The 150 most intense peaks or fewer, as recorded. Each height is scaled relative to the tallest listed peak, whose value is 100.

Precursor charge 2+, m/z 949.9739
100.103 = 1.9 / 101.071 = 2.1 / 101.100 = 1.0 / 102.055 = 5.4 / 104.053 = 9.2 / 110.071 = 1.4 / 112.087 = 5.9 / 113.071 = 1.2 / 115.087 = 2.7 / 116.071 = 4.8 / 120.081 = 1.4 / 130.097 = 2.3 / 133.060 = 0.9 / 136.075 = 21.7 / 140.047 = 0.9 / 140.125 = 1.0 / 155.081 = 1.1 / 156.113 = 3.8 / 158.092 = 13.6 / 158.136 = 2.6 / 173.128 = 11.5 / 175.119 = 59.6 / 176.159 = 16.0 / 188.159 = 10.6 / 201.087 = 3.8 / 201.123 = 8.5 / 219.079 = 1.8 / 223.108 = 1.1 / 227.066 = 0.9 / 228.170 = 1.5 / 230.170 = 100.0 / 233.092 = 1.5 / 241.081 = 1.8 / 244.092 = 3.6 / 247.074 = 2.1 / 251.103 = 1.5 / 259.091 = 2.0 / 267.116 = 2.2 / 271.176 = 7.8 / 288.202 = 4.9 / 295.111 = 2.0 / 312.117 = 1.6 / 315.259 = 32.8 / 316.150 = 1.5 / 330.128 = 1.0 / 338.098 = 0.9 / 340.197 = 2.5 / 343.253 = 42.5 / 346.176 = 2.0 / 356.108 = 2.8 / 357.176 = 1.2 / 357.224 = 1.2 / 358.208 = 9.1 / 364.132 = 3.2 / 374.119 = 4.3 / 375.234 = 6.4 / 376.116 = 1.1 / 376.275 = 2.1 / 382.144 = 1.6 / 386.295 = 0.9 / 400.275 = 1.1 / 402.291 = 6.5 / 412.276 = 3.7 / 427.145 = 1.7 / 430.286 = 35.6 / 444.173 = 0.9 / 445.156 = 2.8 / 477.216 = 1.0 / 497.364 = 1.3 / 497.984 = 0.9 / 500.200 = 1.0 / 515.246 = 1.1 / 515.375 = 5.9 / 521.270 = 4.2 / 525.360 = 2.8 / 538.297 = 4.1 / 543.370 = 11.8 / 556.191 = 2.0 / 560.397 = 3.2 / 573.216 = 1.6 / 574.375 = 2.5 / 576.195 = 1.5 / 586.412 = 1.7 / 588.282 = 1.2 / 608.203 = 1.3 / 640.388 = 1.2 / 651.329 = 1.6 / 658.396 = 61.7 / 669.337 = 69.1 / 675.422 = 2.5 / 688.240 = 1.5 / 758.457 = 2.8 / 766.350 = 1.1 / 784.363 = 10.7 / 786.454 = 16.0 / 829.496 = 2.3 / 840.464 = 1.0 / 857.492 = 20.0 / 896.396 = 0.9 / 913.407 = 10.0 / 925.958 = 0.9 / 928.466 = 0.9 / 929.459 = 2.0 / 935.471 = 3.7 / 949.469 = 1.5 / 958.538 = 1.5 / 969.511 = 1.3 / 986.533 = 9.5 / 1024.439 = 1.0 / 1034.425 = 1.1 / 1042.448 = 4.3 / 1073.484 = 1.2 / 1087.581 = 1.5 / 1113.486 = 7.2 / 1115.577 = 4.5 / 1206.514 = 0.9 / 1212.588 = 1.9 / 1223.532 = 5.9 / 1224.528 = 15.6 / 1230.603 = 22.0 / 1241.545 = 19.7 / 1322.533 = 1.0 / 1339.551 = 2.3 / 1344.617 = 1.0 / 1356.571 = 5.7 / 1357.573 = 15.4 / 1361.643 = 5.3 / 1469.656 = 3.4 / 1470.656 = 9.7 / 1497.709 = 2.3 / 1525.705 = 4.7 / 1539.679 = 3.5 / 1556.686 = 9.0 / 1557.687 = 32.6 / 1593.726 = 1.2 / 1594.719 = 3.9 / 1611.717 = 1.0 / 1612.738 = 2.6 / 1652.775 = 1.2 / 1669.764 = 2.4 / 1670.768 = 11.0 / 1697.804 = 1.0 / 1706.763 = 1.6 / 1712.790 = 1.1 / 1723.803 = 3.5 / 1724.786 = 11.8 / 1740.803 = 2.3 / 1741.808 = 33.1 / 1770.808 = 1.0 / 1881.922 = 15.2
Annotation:
175.12,y1
288.20,y2
375.23,y3
538.30,y4
669.34,y5
784.36,y6
913.41,y7
1042.45,y8
1113.49,y9
1241.55,y10
1356.57,y11
1469.66,y12
1556.69,y13
343.25,b1
430.29,b2
543.37,b3
658.40,b4
786.45,b5
857.49,b6
986.53,b7
1115.58,b8
1230.60,b9
1361.64,b10
158.09,y1-17
271.18,y2-17
357.22,y3-18
358.21,y3-17
521.27,y4-17
651.33,y5-18
766.35,y6-18
1024.44,y8-18
1223.53,y10-18
1224.53,y10-17
1339.55,y11-17
412.28,b2-18
525.36,b3-18
640.39,b4-18
840.46,b6-17
969.51,b7-17
1212.59,b9-18
1344.62,b10-17
1593.73,b12-18
1594.72,b12-17
315.26,a1
402.29,a2
515.38,a3
758.46,a5
829.50,a6
958.54,a7
1087.58,a8
173.13,int(SL-28)
201.09,int(AE)
201.12,int(SL)
219.08,int(DM-28)
223.11,int(YS-28)
233.09,int(YS-18)
241.08,int(EE-18)
244.09,int(DQ)
247.07,int(DM)
251.10,int(YS)
259.09,int(EE)
267.12,int(MY-28)
295.11,int(MY)
312.12,int(AEE-18)
316.15,int(SLD)
330.13,int(AEE)
356.11,int(EED-18)
357.18,int(LDQ)
364.13,int(MYS-18)
374.12,int(EED)
376.12,int(EDM)
382.14,int(MYS)
444.17,int(DQAE)
445.16,int(AEED)
101.07,imm Q
102.06,imm E
104.05,imm M
112.09,imm R-17
136.08,imm Y
230.17,cleaved tag
Matches:
1. (+229.16)-LSLDQAEEDMYSLR, near certain
Mods: a TMT 6/10/11-plex tag on the N-terminus
Theoretical neutral mass: 1897.9294 Da
Intensity explained: 75%
Protein's organism: Nematostella vectensis

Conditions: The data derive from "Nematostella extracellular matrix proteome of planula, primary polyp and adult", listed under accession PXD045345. Material from Nematostella vectensis was analysed. Conditions of this sample: material: decellularized mesoglea (extracellular matrix). Proteins were proteolysed with trypsin. Spectrometer: Q Exactive.